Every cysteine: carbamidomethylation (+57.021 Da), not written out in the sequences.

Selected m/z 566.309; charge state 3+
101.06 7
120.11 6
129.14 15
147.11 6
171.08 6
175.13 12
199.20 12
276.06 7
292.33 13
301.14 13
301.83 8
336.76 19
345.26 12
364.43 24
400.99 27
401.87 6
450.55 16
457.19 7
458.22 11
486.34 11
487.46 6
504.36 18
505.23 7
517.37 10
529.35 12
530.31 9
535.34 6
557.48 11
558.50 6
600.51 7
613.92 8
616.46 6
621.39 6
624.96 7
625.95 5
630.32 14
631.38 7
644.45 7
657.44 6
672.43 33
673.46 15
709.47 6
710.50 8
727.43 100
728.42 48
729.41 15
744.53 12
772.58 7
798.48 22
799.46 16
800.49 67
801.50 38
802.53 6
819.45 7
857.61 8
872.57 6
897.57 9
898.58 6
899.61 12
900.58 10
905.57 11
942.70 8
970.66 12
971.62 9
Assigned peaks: 175.13 [y1+ +R] | 458.22 [y4+ +GPE] | 529.35 [y5+ +A] | 630.32 [y6+ +T] | 727.43 [y7+ +P] | 364.43 [y7++] | 798.48 [y8+ +A] | 897.57 [y9+ +V] | 504.36 [b4+] | 301.14 [b5++ +P] | 672.43 [b6+ +A] | 336.76 [b6++] | 800.49 [b7+ +Q] | 400.99 [b7++] | 899.61 [b8+ +V] | 450.55 [b8++] | 970.66 [b9+ +A] | 709.47 [y7-H2O+] | 710.50 [y7-NH3+] | 129.14 [a1+] | 644.45 [a6+] | 120.11 [immonium F] | 505.23 [b4+ 13C] | 631.38 [y6+ 13C] | 673.46 [b6+ 13C] | 728.42 [y7+ 13C] | 801.50 [b7+ 13C] | 898.58 [y9+ 13C] | 971.62 [b9+ 13C]
Possible sequences:
1) RFISPAQVAPTAGPER (prob. 99%)
Mods: none
Molecular formula: C75H121N23O22
Share of listed intensity explained: 67%
Cleavages seen: 10 of 15
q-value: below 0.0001
Source protein: Leucine rich repeat-containing protein (TGME49_283860, S8GQV9)
Measured neutral mass: 1695.905 Da

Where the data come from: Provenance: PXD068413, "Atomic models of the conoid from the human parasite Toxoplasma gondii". Taxonomy: Toxoplasma gondii. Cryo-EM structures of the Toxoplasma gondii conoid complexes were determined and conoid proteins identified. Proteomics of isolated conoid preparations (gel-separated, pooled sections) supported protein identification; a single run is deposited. The peptides come from proteins digested with trypsin. Run on Orbitrap Eclipse. Fragments were measured at unit resolution, so match them within 0.5 m/z.